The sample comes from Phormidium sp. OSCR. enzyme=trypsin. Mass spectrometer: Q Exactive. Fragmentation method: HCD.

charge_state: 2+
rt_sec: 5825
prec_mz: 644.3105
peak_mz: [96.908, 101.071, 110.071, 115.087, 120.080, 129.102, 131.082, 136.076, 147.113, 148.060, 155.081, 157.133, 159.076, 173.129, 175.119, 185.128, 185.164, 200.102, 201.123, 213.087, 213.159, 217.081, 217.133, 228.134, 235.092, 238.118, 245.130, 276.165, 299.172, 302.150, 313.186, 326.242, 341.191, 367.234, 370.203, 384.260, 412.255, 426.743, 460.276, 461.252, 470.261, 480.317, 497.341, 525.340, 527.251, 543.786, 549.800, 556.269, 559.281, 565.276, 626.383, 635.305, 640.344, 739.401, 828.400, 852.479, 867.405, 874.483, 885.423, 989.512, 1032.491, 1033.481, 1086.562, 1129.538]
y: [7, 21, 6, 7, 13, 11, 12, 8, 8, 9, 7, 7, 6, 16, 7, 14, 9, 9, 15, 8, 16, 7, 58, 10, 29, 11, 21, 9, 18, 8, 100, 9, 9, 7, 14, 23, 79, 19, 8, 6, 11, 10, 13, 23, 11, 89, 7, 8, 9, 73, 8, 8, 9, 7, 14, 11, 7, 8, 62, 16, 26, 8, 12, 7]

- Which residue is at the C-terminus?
  Lysine, K.

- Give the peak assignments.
  565.28  y11^2
885.42  y9
1032.49  y10
828.40  y8
120.08  F immonium
131.08  a2
527.25  y5
129.10  y1-H2O
238.12  b3-H2O
228.13  a3
640.34  y6
341.19  y3
147.11  y1
556.27  y11-H2O^2
635.31  prec-H2O^2
302.15  internal-PFG
1129.54  y11
867.41  y9-H2O
110.07  H immonium
159.08  b2

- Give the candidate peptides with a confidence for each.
  GTPFGGMLGEGHK, probability 99%

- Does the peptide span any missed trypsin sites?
  No.

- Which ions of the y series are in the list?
  y1, y3, y5, y6, y8, y9, y10 and y11.

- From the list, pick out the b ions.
  b2.

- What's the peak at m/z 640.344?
  That peak, m/z 640.344, is y6: the last 6 residues (LGEGHK), charge 1+.